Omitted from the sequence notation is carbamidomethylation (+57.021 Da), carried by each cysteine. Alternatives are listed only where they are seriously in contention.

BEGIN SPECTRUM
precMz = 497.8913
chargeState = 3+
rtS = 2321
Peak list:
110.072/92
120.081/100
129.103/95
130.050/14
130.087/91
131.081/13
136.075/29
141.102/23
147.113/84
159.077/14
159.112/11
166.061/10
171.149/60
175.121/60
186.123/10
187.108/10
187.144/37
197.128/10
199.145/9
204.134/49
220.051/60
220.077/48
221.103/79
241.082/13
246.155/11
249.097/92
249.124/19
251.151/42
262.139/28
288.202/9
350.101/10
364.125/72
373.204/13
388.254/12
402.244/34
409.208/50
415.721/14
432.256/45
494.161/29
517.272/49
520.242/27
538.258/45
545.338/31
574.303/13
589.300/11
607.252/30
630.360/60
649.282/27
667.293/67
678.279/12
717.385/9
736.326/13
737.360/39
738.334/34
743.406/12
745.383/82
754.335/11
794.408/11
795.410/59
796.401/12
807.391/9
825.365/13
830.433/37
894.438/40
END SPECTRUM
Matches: {"LHGTEESAEEFDK": "near certain, 99%"}
Mods: none | Precursor mass error: -0.3 ppm | Explained intensity: 36% | Bonds covered: 8 of 12 | Protein: Cytochrome c oxidase subunit 5A, mitochondrial (COX5A, Q94514) | Position in protein: 30-42 | Protein's organism: Drosophila melanogaster | Order not shown by the fragments: L1-H2, G3-E5
Fragment ions:
110.072,imm. H
120.081,imm. F
129.103,y1-H2O
130.087,y1-NH3
147.113,y1
251.151,b2
262.139,y2
409.208,y3
520.242,b5-H2O
538.258,b5
649.282,b6-H2O
667.293,b6
736.326,b7-H2O
738.334,y6
754.335,b7
825.365,b8

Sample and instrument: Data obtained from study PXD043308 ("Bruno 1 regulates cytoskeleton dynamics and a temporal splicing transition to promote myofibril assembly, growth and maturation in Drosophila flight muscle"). The sample derives from Drosophila melanogaster. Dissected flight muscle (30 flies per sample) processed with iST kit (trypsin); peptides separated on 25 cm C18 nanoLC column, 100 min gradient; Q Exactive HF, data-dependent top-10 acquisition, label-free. Sample conditions: material: flight muscle. Proteolysis: trypsin. The spectra come from Q Exactive HF, and fragmentation was by HCD.